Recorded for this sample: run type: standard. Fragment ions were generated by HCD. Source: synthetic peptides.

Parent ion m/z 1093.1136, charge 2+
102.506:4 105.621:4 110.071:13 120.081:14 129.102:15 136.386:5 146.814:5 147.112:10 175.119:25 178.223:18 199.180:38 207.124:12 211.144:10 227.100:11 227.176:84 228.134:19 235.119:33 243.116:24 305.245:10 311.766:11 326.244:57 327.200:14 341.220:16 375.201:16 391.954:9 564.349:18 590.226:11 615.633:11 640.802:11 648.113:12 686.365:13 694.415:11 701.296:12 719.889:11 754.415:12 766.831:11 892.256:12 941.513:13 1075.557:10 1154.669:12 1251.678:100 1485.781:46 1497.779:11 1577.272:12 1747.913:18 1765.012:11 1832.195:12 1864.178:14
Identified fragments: 175.119 -> y1; 564.349 -> y4; 941.513 -> y7; 1251.678 -> y10; 1485.781 -> y12; 227.176 -> b2; 326.244 -> b3; 686.365 -> y11-NH3²⁺; 199.180 -> a2; 207.124 -> int. PH-CO; 228.134 -> int. IN; 235.119 -> int. PH; 327.200 -> int. VIN; 375.201 -> int. INF; 110.071 -> imm(H); 120.081 -> imm(F)
Top hit: LIVINFPHPNVFTEYILR 0.90
Precursor mass error: +1.4 ppm; Explained intensity: 58%; Precursor neutral mass: 2184.213 Da